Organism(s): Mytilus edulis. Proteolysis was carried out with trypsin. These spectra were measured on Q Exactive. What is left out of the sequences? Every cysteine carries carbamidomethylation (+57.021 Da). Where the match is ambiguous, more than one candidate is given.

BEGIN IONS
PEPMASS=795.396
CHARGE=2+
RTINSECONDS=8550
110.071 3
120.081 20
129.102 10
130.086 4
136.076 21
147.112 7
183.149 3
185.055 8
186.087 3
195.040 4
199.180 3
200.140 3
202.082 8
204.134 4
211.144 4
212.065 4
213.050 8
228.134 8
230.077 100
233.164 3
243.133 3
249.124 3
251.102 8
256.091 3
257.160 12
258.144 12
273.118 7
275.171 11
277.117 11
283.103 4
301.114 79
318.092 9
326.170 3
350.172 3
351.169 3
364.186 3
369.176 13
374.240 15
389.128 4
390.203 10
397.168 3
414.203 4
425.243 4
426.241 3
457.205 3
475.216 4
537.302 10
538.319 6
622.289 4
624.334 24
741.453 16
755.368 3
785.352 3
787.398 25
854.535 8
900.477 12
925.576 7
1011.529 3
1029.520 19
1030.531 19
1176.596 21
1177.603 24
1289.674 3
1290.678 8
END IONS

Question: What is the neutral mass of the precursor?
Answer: The expression (m/z − 1.00728) × 2 evaluates to 1588.777 Da.

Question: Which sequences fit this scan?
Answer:
- DNALFELYSYVQK	99%

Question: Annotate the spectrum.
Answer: F immonium (120.08); y1-H2O (129.10); y1-NH3 (130.09); Y immonium (136.08); y1 (147.11); int NA (186.09); int VQ-CO (200.14); a2 (202.08); b2-H2O (212.07); b2-NH3 (213.05); int VQ (228.13); b2 (230.08); int EL (243.13); int FE-CO (249.12); int YS (251.10); y2-H2O (257.16); y2-NH3 (258.14); a3 (273.12); y2 (275.17); int FE (277.12); b3-H2O (283.10); b3 (301.11); int SYV (350.17); int LYS (364.19); y3 (374.24); int LFE (390.20); b4-NH3 (397.17); y4 (537.30); y5 (624.33); y6 (787.40); y7 (900.48); y8 (1029.52); y8 iso1 (1030.53); y9 (1176.60); y9 iso1 (1177.60); y10 (1289.67)

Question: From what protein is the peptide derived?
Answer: PLXNA (MEDL_5038, A0A8S3Q238), residues 458 to 470.